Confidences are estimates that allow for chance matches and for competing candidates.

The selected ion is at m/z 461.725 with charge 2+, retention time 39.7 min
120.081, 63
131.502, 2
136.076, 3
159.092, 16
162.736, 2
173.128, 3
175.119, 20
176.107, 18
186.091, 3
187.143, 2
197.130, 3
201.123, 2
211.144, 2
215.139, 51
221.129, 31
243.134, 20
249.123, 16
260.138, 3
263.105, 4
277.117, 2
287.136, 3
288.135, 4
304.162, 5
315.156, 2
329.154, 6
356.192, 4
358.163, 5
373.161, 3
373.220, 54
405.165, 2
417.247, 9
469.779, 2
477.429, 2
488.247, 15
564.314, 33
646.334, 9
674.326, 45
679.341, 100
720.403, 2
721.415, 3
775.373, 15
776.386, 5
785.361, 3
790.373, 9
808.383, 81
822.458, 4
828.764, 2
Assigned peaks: [(175.119, "y1+"), (373.220, "y3+"), (646.334, "y5+"), (775.373, "y6+"), (277.117, "b2+"), (356.192, "y3-NH3+"), (315.156, "y5-NH3++"), (249.123, "a2+"), (120.081, "imm(F)"), (159.092, "imm(W)")]
Top hit: FESWTPR
Est. probability: 80%
Apparently also in the isolation window: IEDFLER, 2+, precursor 461.24. Ions: b2+ 243.134, y2+ 304.162, b3+ 358.163, y3+ 417.247, y4+ 564.314, y5+ 679.341, y6+ 808.383

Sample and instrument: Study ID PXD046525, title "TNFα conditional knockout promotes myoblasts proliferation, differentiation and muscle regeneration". Source species: Mus musculus. The sample: material: primary myoblasts; genotype: floxed control (Tnf flox); time: 2 days differentiation; extract: cytoplasmic protein fraction. The sample was digested using trypsin. Fragmentation was carried out by HCD, with Orbitrap Exploris 480 as the instrument.